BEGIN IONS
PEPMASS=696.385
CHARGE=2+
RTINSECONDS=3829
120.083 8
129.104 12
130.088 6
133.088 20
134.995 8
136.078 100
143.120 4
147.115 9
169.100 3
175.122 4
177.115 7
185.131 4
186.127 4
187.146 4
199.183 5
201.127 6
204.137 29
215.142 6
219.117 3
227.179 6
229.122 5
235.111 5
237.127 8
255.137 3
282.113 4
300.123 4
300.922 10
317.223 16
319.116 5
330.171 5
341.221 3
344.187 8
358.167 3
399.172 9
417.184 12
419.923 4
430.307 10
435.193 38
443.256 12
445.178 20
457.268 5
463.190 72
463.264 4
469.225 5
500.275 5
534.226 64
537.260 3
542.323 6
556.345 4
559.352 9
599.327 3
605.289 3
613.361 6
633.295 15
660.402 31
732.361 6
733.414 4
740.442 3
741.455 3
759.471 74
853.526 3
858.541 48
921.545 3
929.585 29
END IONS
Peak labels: 129.10 is y(1)-H2O+, 130.09 is y(1)-NH3+, 136.08 is imm Y, 147.12 is y(1)+, 186.13 is y(2)-H2O+, 199.18 is internal LI-CO, 201.13 is internal VT, 204.14 is y(2)+, 227.18 is internal LI, 235.11 is internal YA, 282.11 is b(3)-H2O+, 300.12 is b(3)+, 317.22 is y(3)+, 330.17 is internal VTE, 344.19 is internal TEL, 430.31 is y(4)+, 435.19 is a(4)+, 443.26 is internal VTEL, 445.18 is b(4)-H2O+, 457.27 is internal TELI, 463.19 is b(4)+, 534.23 is b(5)+, 542.32 is y(5)-NH3+, 559.35 is y(5)+, 633.30 is b(6)+, 660.40 is y(6)+, 732.36 is b(7)+, 741.46 is y(7)-H2O+, 759.47 is y(7)+, 858.54 is y(8)+, 929.59 is y(9)+
ID: (pyro)-QSTYAVVTELIGK
Confidence: 99%
Elemental formula: C63H102N14O21 | Explained intensity: 79% | Bonds covered: 10 of 12 | Source protein: Catabolite control protein A (ccpA, A0A1D2KYW2) | Residues: 163-175 | Organism: Brochothrix thermosphacta

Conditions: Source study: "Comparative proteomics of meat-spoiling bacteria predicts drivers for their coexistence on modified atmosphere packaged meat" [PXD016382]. Sample conditions: material: bacterial cells; medium: meat simulation medium; time: exponential growth phase. The proteins were cleaved with trypsin. Instrument used: Q Exactive HF-X. Fragmentation used: HCD.